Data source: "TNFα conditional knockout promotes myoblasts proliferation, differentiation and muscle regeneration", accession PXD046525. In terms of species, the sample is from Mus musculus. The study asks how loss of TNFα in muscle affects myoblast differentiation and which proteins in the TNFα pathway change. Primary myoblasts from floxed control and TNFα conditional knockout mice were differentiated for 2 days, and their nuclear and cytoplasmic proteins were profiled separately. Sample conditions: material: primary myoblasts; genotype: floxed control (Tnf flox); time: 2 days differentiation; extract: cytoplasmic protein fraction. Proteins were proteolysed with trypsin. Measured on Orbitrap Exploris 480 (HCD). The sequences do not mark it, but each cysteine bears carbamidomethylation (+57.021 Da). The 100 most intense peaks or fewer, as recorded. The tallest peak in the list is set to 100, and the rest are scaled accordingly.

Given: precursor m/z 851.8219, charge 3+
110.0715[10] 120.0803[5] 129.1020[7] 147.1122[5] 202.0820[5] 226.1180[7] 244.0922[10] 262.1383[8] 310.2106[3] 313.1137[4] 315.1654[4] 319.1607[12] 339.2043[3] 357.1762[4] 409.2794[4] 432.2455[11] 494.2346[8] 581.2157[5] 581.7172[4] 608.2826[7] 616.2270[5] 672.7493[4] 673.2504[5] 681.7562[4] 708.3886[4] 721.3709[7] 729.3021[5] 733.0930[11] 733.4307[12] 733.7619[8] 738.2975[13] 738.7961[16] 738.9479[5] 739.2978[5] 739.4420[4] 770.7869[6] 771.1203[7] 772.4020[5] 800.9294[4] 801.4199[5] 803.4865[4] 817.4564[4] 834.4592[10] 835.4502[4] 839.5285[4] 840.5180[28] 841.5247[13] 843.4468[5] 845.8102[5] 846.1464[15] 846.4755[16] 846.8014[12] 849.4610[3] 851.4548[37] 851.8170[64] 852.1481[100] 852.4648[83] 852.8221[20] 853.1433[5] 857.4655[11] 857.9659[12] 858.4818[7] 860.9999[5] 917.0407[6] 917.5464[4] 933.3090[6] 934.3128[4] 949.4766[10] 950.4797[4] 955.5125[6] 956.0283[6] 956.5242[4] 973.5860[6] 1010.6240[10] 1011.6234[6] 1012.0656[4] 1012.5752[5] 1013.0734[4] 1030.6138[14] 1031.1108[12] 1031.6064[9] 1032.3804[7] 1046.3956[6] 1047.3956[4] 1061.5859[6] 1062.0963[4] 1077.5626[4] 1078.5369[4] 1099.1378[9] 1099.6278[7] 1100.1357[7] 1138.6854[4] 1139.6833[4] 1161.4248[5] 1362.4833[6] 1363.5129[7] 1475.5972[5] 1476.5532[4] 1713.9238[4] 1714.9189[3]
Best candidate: NELHNLLDKPQLQGIPVLVLGN(deam)K
Certainty: confident, 99%
Other contenders: -
Mods: deamidation on N22; Elemental formula: C115H193N31O34; Theoretical neutral mass: 2552.4326 Da; Precursor mass error: +4.4 ppm; Explained intensity: 61%; Backbone bonds with an ion: 18 of 22; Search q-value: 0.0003; Precursor neutral mass: 2552.444 Da; Stretches of unproven order: N1-E2, P10-L12, P16-V17
Explained peaks: [(147.1122, "y1"), (262.1383, "y2"), (319.1607, "y3"), (432.2455, "y4"), (840.5180, "y8"), (1010.6240, "y10"), (1138.6854, "y11"), (738.9479, "y14++"), (917.0407, "y17++"), (973.5860, "y18++"), (1030.6138, "y19++"), (1099.1378, "y20++"), (733.0930, "y20+++"), (770.7869, "y21+++"), (244.0922, "b2"), (357.1762, "b3"), (494.2346, "b4"), (608.2826, "b5"), (721.3709, "b6"), (834.4592, "b7"), (949.4766, "b8"), (1077.5626, "b9"), (708.3886, "b12++"), (772.4020, "b13++"), (800.9294, "b14++"), (1713.9238, "b15"), (857.4655, "b15++"), (955.5125, "b17++"), (1012.0656, "b18++"), (1061.5859, "b19++"), (129.1020, "y1-H2O"), (845.8102, "prec-H2O+++"), (846.1464, "prec-NH3+++"), (851.8170, "prec+++"), (226.1180, "internal-PQ"), (310.2106, "internal-IPV"), (339.2043, "internal-PQL"), (409.2794, "internal-PVLV"), (110.0715, "Imm-H"), (733.4307, "y20+++ iso1"), (733.7619, "y20+++ iso2"), (771.1203, "y21+++ iso1"), (841.5247, "y8 iso1"), (846.4755, "prec-NH3+++ iso1"), (852.1481, "prec+++ iso1"), (857.9659, "b15++ iso1"), (917.5464, "y17++ iso1"), (950.4797, "b8 iso1"), (1011.6234, "y10 iso1"), (1012.5752, "b18++ iso1"), (1013.0734, "b18++ iso2"), (1031.1108, "y19++ iso1"), (1031.6064, "y19++ iso2"), (1062.0963, "b19++ iso1"), (1139.6833, "y11 iso1"), (1714.9189, "b15 iso1")]